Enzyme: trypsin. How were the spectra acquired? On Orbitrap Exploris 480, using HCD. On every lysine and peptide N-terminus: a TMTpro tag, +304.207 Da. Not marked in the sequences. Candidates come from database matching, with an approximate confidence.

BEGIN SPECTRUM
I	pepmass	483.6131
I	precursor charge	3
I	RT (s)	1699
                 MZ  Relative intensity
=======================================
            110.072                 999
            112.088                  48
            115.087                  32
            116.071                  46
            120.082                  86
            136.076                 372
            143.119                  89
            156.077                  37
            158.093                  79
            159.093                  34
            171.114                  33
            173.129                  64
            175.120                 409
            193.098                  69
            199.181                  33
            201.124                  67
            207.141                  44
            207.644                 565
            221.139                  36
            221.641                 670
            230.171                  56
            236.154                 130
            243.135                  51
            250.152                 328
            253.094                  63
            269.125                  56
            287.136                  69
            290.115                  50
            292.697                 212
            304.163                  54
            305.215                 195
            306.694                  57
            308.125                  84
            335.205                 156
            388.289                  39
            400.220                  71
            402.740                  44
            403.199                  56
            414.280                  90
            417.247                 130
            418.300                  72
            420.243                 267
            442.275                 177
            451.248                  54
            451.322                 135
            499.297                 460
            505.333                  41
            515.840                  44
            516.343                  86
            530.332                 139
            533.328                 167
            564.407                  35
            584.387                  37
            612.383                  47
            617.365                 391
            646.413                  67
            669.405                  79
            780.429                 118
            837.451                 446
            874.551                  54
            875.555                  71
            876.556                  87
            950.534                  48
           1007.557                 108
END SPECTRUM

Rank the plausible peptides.
HGLGYSLLER
Reliability: high

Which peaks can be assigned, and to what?
H immonium (110.07), b1^2 (221.64), b2 (499.30), y7 (837.45), y1 (175.12), y5 (617.37), Y immonium (136.08), b2^2 (250.15), tag ion (305.22), b1 (442.28), b4^2 (335.21), y4 (530.33), y3 (417.25), y6 (780.43), y9 (1007.56), a1 (414.28), internal GL-28 (143.12), internal GYS (308.13), y1-17 (158.09), b4 (669.41), y3-17 (400.22), y2-17 (287.14), internal SL (201.12), internal SL-28 (173.13), b3^2 (306.69), b6-18^2 (451.25), y2 (304.16), internal LE (243.14), internal GYS-18 (290.12), R-17 immonium (112.09), y8 (950.53), b3 (612.38), a3 (584.39), internal GL (171.11)

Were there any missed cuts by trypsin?
Zero missed sites.

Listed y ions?
y1, y2, y3, y4, y5, y6, y7, y8 and y9.